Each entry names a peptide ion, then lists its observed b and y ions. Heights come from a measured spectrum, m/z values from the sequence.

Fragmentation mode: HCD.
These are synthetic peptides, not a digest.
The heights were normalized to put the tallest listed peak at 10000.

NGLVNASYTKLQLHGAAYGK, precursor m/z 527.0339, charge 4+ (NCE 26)
(147.11 564)(y1+) (172.07 1863)(b2+) (204.13 164)(y2+)
(285.16 3225)(b3+) (352.18 145)(y7++) (367.20 185)(y3+)
(408.72 97)(y8++) (438.23 124)(y4+) (483.93 135)(y13+++)
(498.27 116)(b5+) (512.94 637)(y14+++) (529.29 368)(y10++)
(536.62 1827)(y15+++) (566.29 1080)(y6+) (569.30 1118)(b6+)
(574.64 6157)(y16+++) (593.34 665)(y11++) (607.66 10000)(y17+++)
(643.86 1123)(y12++) (645.35 1498)(b12++) (645.35 1498)(y18+++)
(664.36 1494)(y19+++) (703.35 563)(y7+) (725.40 1226)(y13++)
(768.91 2620)(y14++) (804.43 2041)(y15++) (816.44 202)(y8+)
(861.45 1782)(y16++)

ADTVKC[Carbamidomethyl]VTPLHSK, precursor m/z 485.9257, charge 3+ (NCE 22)
(147.11 101)(y1+) (187.07 1024)(b2+) (234.14 148)(y2+)
(288.12 374)(b3+) (291.17 2327)(y5++) (338.16 267)(b6++)
(341.70 643)(y6++) (371.20 414)(y3+) (387.19 206)(b4+)
(387.69 456)(b7++) (438.22 4666)(b8++) (471.25 872)(y8++)
(484.29 315)(y4+) (515.28 98)(b5+) (535.29 668)(y9++)
(543.29 57)(b10++) (581.34 10000)(y5+) (584.83 542)(y10++)
(611.82 227)(b11++) (635.35 3167)(y11++) (655.33 113)(b12++)
(675.31 923)(b6+) (682.39 980)(y6+) (692.87 1000)(y12++)
(774.38 1503)(b7+) (781.46 93)(y7+) (875.43 619)(b8+)
(941.49 65)(y8+)

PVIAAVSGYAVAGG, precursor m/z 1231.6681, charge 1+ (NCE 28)
(197.13 1047)(b2+) (310.21 1732)(b3+) (381.25 2500)(b4+)
(452.29 7935)(b5+) (551.36 7373)(b6+) (638.39 3591)(b7+)
(681.32 927)(y8+) (695.41 2708)(b8+) (780.39 514)(y9+)
(858.47 6021)(b9+) (929.51 10000)(b10+) (1028.58 6245)(b11+)
(1099.61 3933)(b12+) (1156.64 1112)(b13+)